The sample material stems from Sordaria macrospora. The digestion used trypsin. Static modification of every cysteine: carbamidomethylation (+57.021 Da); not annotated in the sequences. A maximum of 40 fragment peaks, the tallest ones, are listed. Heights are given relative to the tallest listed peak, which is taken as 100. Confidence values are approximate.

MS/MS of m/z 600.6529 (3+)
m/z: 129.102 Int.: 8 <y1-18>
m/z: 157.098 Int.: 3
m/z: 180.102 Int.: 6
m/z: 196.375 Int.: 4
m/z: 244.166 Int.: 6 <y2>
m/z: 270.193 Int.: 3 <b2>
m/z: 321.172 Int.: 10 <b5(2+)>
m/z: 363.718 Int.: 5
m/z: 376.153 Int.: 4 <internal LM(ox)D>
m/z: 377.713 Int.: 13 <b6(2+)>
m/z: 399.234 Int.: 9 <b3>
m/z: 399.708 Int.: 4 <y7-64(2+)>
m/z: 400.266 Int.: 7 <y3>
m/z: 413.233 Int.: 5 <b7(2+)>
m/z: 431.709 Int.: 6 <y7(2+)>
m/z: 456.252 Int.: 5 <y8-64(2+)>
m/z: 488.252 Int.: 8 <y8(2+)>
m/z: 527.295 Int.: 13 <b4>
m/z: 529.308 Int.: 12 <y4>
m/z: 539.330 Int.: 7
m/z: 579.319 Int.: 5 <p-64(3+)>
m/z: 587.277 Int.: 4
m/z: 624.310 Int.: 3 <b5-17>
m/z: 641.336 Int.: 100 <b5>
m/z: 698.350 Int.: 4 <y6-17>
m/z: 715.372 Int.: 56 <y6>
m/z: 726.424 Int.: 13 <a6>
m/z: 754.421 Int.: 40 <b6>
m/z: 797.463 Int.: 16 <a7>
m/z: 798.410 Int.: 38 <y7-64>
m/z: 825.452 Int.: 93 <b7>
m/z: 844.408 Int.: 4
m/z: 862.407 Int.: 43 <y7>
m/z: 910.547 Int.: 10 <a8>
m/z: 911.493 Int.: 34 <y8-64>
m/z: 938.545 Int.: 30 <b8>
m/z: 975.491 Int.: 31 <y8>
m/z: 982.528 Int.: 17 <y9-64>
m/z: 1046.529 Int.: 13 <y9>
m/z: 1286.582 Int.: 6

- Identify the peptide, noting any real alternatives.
  RIEQNLALM(ox)DAERPK [near certain]

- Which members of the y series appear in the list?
  y2, y3, y4, y6, y7, y8 and y9.

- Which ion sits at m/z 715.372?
  At m/z 715.372 the ion is y6, which denotes the last 6 residues (DAERPK), charge 1+.